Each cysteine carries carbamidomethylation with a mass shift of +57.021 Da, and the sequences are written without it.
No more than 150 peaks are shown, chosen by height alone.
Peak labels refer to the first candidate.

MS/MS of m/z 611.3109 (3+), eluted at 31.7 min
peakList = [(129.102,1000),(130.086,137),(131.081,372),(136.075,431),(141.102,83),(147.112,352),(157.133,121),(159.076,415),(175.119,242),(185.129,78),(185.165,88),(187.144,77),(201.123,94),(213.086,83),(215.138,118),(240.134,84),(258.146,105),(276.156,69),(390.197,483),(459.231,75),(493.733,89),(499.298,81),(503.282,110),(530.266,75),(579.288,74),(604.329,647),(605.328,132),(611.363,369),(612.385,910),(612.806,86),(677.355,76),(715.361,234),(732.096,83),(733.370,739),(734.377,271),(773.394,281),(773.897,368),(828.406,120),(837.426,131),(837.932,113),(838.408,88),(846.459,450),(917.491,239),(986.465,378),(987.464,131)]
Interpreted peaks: 147.112 is y1 +K; 276.156 is y2 +E; 390.197 is y4 +GG; 503.282 is y5 +L; 604.329 is y6 +T; 733.370 is y7 +E; 846.459 is y8 +L; 917.491 is y9 +A; 773.394 is y15(2+); 837.426 is y16(2+) +Q; 159.076 is b2 +AS; 530.266 is b5 +QSR; 986.465 is b10; 493.733 is b10(2+); 129.102 is y1-18; 130.086 is y1-17; 258.146 is y2-18; 715.361 is y7-18; 131.081 is a2; 157.133 is internal-AL-28; 185.129 is internal-AL; 187.144 is internal-TL-28; 215.138 is internal-TL; 459.231 is internal-SQSR; 605.328 is y6 M+1; 734.377 is y7 M+1; 773.897 is y15(2+) M+1; 837.932 is y16(2+) M+1; 987.464 is b10 M+1
Candidates:
#1 ASQSRPNSSALETLGGEK: 0.99
Modifications: none; Elemental formula: C74H126N24O30; Theoretical neutral mass: 1830.9072 Da; Precursor error: +2.0 ppm; Bond coverage: 11 of 17; Protein: Serine/threonine-protein kinase 10 (STK10, O94804); Residues: 447-464; Taxon: Homo sapiens; Measured neutral mass: 1830.911 Da

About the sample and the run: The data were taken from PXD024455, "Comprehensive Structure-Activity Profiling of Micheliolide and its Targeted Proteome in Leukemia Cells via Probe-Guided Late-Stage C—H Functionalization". Species sampled: Homo sapiens. Protein digestion was performed with trypsin. The peptide ions were fragmented by HCD; the mass spectrometer was Q Exactive Plus.